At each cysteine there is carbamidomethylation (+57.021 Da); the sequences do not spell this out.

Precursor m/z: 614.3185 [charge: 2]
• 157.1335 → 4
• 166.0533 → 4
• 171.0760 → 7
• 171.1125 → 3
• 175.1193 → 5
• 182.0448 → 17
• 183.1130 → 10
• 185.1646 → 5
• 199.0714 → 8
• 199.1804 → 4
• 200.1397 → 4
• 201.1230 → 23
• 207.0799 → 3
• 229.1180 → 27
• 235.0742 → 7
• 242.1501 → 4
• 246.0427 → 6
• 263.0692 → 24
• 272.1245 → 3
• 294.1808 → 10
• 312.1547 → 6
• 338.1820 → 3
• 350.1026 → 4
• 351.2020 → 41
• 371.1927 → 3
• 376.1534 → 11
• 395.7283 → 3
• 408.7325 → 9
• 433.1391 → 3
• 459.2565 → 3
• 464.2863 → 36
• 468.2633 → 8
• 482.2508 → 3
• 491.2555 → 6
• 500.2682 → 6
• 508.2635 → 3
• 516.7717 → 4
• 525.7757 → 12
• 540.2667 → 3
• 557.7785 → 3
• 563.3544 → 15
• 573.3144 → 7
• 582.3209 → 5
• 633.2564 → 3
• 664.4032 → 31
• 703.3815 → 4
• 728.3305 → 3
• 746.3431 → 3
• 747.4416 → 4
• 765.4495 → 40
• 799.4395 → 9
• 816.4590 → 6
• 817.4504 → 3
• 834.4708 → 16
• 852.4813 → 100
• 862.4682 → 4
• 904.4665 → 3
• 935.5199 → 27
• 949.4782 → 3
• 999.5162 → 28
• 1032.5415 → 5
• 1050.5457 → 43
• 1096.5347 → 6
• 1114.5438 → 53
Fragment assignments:
294.1808,y2 +FK
351.2020,y3 +G
464.2863,y4 +L
563.3544,y5 +V
664.4032,y6 +T
765.4495,y7 +T
852.4813,y8 +S
999.5162,y9 +M[Oxidation]
1114.5438,y10 +D
557.7785,y10++
229.1180,b2 +ID
376.1534,b3 +M[Oxidation]
747.4416,y7-H2O
834.4708,y8-H2O
935.5199,y9-CH4SO
491.2555,y9-H2O++
1050.5457,y10-CH4SO
1096.5347,y10-H2O
525.7757,y10-CH4SO++
312.1547,b3-CH4SO
746.3431,b7-H2O
201.1230,a2
582.3209,parent-CH4SO++
171.1125,internal LG
207.0799,internal M[Oxidation]S-CO
235.0742,internal M[Oxidation]S
263.0692,internal DM[Oxidation]
350.1026,internal DM[Oxidation]S
Assignment: IDM[Oxidation]STTVLGFK
Probability correct: 99%
Chemical formula: C54H90N12O18S
Calculated monoisotopic mass: 1226.6217 Da
Error: +0.6 ppm
Intensity explained: 76%
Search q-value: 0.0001
Residues the ladder does not order: F10-K11

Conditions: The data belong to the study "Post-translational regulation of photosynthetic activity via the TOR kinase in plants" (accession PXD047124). The sample originates from Nicotiana benthamiana. Sample details: material: leaf; treatment: biotin labelling; extract: streptavidin enrichment of biotinylated proteins. Protein cleavage by trypsin. The mass spectrometer used was Q Exactive, with HCD as the fragmentation method.